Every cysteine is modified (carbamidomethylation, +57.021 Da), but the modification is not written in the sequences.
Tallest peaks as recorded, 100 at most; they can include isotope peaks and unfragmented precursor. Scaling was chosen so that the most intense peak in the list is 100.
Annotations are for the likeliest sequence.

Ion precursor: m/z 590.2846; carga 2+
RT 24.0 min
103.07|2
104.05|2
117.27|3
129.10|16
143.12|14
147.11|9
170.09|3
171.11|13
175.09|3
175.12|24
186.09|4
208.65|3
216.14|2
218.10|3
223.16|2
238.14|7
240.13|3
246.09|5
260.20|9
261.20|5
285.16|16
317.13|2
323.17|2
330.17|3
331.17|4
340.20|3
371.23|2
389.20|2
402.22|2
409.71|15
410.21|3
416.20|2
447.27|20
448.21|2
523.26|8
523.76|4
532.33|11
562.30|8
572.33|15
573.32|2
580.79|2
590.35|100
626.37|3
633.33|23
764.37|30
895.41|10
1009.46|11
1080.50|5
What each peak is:
- 764.37: y7
- 175.12: y1
- 633.33: y6
- 447.27: y4
- 285.16: b3
- 143.12: a2
- 171.11: b2
- 1009.46: y9
- 895.41: y8
- 562.30: y5
- 1080.50: y10
- 246.09: internal NM
- 186.09: internal AN
- 218.10: internal NM-CO
- 317.13: internal ANM
- 416.20: b4
- 104.05: immonium M
- 448.21: y8^2
Leading candidate: VANMMADSGKR
Confidence: firm
Mass error: +0.9 ppm
Share of listed intensity explained: 44%
From protein: Phospholipase B-like 1 (PLBD1, Q6P4A8)
Neutral mass: 1178.555 Da
Order taken from the database: S8-K10

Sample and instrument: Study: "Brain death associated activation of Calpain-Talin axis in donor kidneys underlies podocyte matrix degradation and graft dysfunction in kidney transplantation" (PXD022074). Sample from Homo sapiens. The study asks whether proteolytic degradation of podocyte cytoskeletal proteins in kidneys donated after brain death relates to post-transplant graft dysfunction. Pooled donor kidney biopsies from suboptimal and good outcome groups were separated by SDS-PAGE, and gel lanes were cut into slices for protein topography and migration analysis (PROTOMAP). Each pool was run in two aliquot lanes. Conditions of this sample: run type: fraction series; material: kidney cortex biopsy, pooled; fraction: gel slice 15. The digesting enzyme was trypsin. The measurements were made on Q Exactive HF.